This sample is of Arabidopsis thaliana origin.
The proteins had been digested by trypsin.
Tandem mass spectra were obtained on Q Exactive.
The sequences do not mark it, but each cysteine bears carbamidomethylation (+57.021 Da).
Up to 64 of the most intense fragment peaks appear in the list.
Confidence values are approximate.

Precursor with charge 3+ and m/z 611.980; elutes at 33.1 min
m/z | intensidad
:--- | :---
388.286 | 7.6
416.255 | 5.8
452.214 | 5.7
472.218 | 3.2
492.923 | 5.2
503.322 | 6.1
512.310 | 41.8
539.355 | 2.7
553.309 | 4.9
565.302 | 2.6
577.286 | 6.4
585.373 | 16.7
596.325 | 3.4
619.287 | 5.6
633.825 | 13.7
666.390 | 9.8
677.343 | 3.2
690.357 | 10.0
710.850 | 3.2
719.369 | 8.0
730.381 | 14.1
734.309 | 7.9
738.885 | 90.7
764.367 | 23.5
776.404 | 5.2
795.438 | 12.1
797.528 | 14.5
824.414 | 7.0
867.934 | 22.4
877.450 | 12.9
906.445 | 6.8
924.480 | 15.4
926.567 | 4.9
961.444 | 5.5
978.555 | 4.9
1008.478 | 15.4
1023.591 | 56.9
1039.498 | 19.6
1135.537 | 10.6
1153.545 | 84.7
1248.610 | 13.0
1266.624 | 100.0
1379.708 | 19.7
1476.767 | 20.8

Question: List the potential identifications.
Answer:
* VSGNPILNDEEYDKLK (high, 99%)

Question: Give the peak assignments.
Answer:
- 388.286: y3
- 503.322: y4
- 666.390: y5
- 924.480: y7
- 1153.545: y9
- 1266.624: y10
- 633.825: y10^2
- 1379.708: y11
- 690.357: y11^2
- 1476.767: y12
- 738.885: y12^2
- 824.414: y14^2
- 867.934: y15^2
- 795.438: b8
- 1039.498: b10
- 906.445: y7-18
- 1135.537: y9-18
- 1248.610: y10-18
- 730.381: y12-17^2

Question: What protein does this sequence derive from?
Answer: PGR5-like protein 1A, chloroplastic (PGRL1A, Q8H112), residues 151 to 166 (not unique: other genes encoding it, 1).

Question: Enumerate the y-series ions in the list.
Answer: y3, y4, y5, y7, y9, y10, y11, y12, y14 and y15.

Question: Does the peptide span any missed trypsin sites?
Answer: After K14; 1 in total.